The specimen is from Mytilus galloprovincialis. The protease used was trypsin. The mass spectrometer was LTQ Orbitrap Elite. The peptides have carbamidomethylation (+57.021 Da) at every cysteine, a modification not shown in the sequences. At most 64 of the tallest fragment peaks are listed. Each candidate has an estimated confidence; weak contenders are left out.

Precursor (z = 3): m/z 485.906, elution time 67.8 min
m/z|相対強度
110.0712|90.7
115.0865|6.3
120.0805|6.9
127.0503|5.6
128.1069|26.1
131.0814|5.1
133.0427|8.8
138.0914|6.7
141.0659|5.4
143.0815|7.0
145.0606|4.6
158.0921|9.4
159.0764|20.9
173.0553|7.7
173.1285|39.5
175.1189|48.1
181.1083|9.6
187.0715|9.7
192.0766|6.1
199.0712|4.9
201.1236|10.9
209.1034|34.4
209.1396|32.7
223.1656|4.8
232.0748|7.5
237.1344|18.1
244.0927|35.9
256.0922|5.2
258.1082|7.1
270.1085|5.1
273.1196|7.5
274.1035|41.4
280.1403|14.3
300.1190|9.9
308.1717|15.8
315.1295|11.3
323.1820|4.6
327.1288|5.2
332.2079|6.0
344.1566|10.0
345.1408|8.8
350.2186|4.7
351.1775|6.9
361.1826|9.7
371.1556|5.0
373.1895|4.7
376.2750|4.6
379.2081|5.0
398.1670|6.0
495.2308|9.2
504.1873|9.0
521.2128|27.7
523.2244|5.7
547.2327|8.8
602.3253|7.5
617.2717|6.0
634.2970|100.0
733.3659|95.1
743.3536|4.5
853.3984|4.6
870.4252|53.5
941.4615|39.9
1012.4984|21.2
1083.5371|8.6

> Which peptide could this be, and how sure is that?
VTGDAAAHVLCADR (99%)

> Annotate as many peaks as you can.
110.0712 (H immonium) | 115.0865 (int. AA-CO) | 131.0814 (int. TG-CO) | 133.0427 (C(cam) immonium) | 141.0659 (int. TG-H2O) | 143.0815 (int. AA) | 145.0606 (int. GD-CO) | 158.0921 (y1-NH3+) | 159.0764 (int. TG) | 173.0553 (int. GD) | 173.1285 (a2+) | 175.1189 (y1+) | 181.1083 (int. AH-CO) | 187.0715 (int. DA) | 201.1236 (b2+) | 209.1034 (int. AH) | 209.1396 (int. HV-CO) | 232.0748 (int. CA) | 237.1344 (int. HV) | 244.0927 (int. GDA) | 256.0922 (int. TGD-H2O) | 258.1082 (int. DAA) | 273.1196 (y2-NH3+) | 274.1035 (int. TGD) | 280.1403 (int. AAH) | 308.1717 (int. AHV) | 315.1295 (int. GDAA) | 344.1566 (y3-NH3+) | 345.1408 (int. TGDA) | 350.2186 (int. HVL) | 351.1775 (int. AAAH) | 361.1826 (y3+) | 373.1895 (int. VLC) | 379.2081 (int. AAHV) | 504.1873 (y4-NH3+) | 521.2128 (y4+) | 617.2717 (y5-NH3+) | 634.2970 (y5+) | 733.3659 (y6+) | 853.3984 (y7-NH3+) | 870.4252 (y7+) | 941.4615 (y8+) | 1012.4984 (y9+) | 1083.5371 (y10+)

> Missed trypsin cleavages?
Count: 0.

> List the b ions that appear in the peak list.
b2.